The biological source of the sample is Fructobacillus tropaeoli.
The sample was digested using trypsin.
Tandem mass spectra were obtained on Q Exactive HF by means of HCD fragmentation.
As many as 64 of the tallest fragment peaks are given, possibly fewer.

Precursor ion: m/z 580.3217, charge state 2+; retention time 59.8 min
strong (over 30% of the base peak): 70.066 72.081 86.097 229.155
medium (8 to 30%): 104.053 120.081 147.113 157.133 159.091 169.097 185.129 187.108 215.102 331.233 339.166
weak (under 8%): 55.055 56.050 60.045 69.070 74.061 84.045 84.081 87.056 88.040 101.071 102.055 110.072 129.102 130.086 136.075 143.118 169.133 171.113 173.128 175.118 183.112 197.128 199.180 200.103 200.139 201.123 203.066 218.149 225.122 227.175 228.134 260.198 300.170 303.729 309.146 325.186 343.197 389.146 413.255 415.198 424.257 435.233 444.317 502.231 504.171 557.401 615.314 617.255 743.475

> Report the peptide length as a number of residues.
It contains 10 residues.

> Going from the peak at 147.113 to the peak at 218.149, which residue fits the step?
Observed 71.036, residue mass 71.037, matched to alanine (A).

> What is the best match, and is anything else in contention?
1. VDSDWLLLAK, 99%

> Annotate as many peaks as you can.
147.113: y1
218.149: y2
331.233: y3
444.317: y4
557.401: y5
743.475: y6
215.102: b2
129.102: y1-H2O
130.086: y1-NH3
200.139: y2-H2O
201.123: y2-NH3
187.108: a2
157.133: int(LA-CO)
185.129: int(LA)
199.180: int(LL-CO)
203.066: int(DS)
227.175: int(LL)
300.170: int(WL)
389.146: int(SDW)
413.255: int(WLL)
415.198: int(DWL)
502.231: int(SDWL)
504.171: int(DSDW)
60.045: imm S
72.081: imm V
84.081: imm K-NH3
86.097: imm L/I
88.040: imm D
159.091: imm W

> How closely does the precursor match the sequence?
The calculated value is m/z 580.3215, and the resulting error is +0.3 ppm.